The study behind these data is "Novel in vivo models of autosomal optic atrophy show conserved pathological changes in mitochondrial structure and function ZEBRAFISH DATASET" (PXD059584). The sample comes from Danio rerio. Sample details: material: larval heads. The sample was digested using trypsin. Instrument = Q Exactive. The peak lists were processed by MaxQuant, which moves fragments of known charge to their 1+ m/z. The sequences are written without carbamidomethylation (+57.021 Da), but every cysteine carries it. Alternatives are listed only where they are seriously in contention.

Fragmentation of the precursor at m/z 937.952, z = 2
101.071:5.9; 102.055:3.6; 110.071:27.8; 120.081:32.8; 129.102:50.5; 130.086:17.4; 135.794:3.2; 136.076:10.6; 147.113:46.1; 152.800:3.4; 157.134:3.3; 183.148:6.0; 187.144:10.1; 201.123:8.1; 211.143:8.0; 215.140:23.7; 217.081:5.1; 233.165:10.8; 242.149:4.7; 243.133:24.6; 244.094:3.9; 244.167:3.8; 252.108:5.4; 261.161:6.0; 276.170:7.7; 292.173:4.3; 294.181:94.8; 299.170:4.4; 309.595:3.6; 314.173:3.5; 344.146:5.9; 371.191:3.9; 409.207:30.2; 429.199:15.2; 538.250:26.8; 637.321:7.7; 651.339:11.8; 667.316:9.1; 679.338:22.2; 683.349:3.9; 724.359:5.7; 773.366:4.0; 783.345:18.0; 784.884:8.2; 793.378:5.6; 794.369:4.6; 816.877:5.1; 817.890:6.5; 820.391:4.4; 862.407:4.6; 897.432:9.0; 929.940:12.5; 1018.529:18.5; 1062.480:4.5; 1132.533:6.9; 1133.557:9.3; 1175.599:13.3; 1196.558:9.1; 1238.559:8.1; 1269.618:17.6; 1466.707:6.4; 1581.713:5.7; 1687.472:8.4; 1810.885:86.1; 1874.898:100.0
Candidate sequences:
* LEADLHNM[Oxidation]QGLVEDFK - 0.99
Modified residues: oxidation on M8
Calculated mass: 1873.8880 Da
Matched intensity: 65%
Organism: Danio rerio
Order not fixed by the main ion series: L1-E2, M8-L11
Peaks accounted for:
y1 147.113
y2 294.181
y3 409.207
y4 538.250
y5 637.321
y10 1196.558
y11(2+) 667.316
y14(2+) 816.877
b2 243.133
b3 314.173
b4 429.199
b6 679.338
b7 793.378
b13 1466.707
b14 1581.713
y1-H2O 129.102
y1-NH3 130.086
y2-H2O 276.170
y11-CH4SO 1269.618
y14-CH4SO(2+) 784.884
a2 215.140
precursor 1874.898
int. HN 252.108
int. QGL 299.170
int. VED 344.146
immonium Q 101.071
immonium E 102.055
immonium H 110.071
immonium F 120.081